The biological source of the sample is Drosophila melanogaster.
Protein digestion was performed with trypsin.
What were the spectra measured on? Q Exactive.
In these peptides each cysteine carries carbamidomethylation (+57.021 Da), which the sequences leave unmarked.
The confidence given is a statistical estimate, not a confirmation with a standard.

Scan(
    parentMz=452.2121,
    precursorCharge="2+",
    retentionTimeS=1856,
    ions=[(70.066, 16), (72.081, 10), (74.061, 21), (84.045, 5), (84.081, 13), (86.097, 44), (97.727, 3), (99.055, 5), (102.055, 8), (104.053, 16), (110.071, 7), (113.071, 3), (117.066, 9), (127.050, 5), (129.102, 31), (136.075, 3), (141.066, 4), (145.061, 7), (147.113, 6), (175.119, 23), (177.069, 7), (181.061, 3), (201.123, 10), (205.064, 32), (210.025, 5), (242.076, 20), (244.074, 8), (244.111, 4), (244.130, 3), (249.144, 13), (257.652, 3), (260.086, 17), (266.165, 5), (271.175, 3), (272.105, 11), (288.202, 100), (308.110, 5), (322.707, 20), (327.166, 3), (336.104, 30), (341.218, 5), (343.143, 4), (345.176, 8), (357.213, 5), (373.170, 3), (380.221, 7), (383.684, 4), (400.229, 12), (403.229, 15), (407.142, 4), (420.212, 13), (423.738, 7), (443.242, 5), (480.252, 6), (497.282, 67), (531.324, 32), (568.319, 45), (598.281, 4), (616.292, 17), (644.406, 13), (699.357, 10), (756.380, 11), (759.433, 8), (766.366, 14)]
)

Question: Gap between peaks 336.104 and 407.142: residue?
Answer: The gap is 71.038, which matches alanine (A), residue mass 71.037.

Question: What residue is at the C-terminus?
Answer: Arginine, i.e. R.

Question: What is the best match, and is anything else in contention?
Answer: M(+15.99)GMAPPQR (prob. 99%)

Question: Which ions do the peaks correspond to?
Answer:
  497.282 y4
  568.319 y5
  205.064 b2
  336.104 b3
  175.119 y1
  104.053 imm. M
  70.066 imm. P
  420.212 parent-64^2
  249.144 y4^2
  400.229 y3
  756.380 y7
  272.105 b3-64
  699.357 y6
  177.069 a2
  480.252 y4-17
  308.110 a3
  84.045 imm. Q-17
  141.066 b2-64
  343.143 b4-64
  407.142 b4
Probable second peptide in the scan: GSDIKDIR, 2+, precursor 452.25. Ions: b2 145.061, b3 260.086, y2 288.202, b4 373.170, y3 403.229, y4 531.324, b6 616.292, y5 644.406, y6 759.433